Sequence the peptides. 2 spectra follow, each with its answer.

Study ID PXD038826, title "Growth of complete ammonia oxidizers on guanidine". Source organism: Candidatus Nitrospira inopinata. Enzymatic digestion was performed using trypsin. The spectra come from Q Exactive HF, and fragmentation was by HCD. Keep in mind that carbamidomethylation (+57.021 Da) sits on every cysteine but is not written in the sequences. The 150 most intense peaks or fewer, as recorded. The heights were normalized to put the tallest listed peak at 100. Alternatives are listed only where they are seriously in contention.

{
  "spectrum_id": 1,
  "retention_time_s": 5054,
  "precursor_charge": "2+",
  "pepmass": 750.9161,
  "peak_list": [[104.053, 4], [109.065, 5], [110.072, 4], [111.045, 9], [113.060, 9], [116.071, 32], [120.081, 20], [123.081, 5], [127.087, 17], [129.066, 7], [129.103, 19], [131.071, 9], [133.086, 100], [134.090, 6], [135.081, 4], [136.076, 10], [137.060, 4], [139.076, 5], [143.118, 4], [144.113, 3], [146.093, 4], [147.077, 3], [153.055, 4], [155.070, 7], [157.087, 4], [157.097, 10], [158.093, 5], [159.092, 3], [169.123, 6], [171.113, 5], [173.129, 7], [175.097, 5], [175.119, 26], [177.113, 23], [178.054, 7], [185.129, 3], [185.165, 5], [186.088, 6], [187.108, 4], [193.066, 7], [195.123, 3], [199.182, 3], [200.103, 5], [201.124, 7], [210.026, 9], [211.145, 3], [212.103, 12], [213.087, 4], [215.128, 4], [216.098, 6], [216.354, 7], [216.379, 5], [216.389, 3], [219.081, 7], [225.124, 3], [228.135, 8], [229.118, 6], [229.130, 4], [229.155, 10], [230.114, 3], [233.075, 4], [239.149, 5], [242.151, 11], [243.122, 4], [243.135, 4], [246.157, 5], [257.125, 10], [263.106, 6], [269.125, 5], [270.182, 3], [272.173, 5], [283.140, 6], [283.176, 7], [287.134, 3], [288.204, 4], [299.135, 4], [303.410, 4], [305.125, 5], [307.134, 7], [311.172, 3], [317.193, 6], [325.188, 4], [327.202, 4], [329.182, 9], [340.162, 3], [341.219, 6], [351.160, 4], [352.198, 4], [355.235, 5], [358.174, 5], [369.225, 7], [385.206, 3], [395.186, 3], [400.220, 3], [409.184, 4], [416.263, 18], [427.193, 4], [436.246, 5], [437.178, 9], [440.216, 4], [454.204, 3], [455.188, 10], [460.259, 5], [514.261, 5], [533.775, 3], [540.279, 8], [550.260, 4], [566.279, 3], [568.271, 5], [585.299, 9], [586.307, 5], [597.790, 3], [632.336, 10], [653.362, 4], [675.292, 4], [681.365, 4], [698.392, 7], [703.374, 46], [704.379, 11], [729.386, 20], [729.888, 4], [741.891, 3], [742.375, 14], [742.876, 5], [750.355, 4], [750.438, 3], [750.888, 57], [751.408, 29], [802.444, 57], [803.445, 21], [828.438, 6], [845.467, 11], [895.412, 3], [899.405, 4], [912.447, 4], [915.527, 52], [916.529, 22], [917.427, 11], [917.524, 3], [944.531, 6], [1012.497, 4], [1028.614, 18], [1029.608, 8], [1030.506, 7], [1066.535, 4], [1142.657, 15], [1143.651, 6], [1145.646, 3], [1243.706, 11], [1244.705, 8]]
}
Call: AGQTNLLVATDVAAR via the M+1 peak 0.99
PTMs: none | Molecular formula: C63H110N20O22 | Order not shown by the fragments: A1-G2, T10-D11
Identified fragments: 175.119: y1, 246.157: y2, 317.193: y3, 416.263: y4, 632.336: y6, 703.374: y7, 802.444: y8, 915.527: y9, 1028.614: y10, 1142.657: y11, 1243.706: y12, 129.066: b2, 257.125: b3, 358.174: b4, 585.299: b6, 698.392: b7, 158.093: y1-NH3, 514.261: y5-NH3, 340.162: b4-H2O, 454.204: b5-H2O, 455.188: b5-NH3, 568.271: b6-NH3, 681.365: b7-NH3, 229.130: a3, 242.151: int. VAA, 269.125: int. GQT-H2O, 287.134: int. GQT, 311.172: int. TNL-H2O, 329.182: int. TNL, 341.219: int. NLL, 586.307: b6+i, 704.379: y7+i, 803.445: y8+i, 916.529: y9+i, 1143.651: y11+i, 1244.705: y12+i

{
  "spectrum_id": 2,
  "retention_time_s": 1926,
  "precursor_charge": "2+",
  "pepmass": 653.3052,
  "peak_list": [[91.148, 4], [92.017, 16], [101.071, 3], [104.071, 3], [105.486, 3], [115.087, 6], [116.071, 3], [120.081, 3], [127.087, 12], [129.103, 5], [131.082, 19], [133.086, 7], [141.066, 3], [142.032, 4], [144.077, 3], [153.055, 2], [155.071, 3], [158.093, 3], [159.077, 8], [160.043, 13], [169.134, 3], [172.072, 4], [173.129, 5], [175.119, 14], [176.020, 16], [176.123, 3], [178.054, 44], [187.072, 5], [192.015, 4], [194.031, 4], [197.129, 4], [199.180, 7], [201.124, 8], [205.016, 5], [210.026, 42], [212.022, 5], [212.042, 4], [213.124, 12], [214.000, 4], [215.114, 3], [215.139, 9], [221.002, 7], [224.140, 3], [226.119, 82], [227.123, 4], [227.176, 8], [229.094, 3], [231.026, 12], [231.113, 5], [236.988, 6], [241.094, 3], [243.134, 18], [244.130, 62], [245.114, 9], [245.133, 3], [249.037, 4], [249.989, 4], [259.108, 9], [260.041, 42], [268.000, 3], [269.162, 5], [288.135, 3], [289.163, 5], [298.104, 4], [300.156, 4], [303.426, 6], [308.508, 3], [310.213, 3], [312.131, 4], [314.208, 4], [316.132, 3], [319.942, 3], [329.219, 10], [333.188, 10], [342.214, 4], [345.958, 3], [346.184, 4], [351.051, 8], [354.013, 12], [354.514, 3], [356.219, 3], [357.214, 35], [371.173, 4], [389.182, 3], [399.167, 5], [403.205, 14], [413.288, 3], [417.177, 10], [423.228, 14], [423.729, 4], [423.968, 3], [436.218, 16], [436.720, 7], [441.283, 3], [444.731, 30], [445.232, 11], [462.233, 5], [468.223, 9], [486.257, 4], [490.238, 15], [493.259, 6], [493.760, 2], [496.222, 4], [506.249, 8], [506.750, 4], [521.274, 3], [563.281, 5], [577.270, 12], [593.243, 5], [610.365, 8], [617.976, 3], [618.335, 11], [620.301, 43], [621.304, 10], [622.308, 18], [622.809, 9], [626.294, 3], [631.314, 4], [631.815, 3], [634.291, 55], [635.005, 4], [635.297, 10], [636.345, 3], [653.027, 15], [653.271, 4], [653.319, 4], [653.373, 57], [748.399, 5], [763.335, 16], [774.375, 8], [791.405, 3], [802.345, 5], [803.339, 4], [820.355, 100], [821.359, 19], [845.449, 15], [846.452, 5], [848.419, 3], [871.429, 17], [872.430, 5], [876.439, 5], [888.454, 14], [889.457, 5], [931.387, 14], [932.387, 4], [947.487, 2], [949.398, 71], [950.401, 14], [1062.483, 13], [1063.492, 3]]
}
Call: [+43.0058]-SLLEGEGSSGGGGR 0.90
PTMs: carbamylation on the N-terminus | Molecular formula: C50H84N18O23 | Order not shown by the fragments: S1-L2
Identified fragments: 175.119: y1, 289.163: y3, 346.184: y4, 403.205: y5, 490.238: y6, 577.270: y7, 634.291: y8, 763.335: y9, 820.355: y10, 949.398: y11, 1062.483: y12, 244.130: b2, 357.214: b3, 486.257: b4, 158.093: y1-NH3, 215.114: y2-NH3, 802.345: y10-H2O, 931.387: y11-H2O, 226.119: b2-H2O, 329.219: a3, 159.077: int. EG-CO, 172.072: int. GGG, 187.072: int. EG, 199.180: int. LL-CO, 215.139: int. LE-CO, 227.176: int. LL, 229.094: int. GGGG, 243.134: int. LE, 300.156: int. LEG, 356.219: int. LLE, 176.123: y1+i, 227.123: b2-H2O+i, 245.133: b2+i, 635.297: y8+i, 821.359: y10+i, 932.387: y11-H2O+i, 950.401: y11+i, 1063.492: y12+i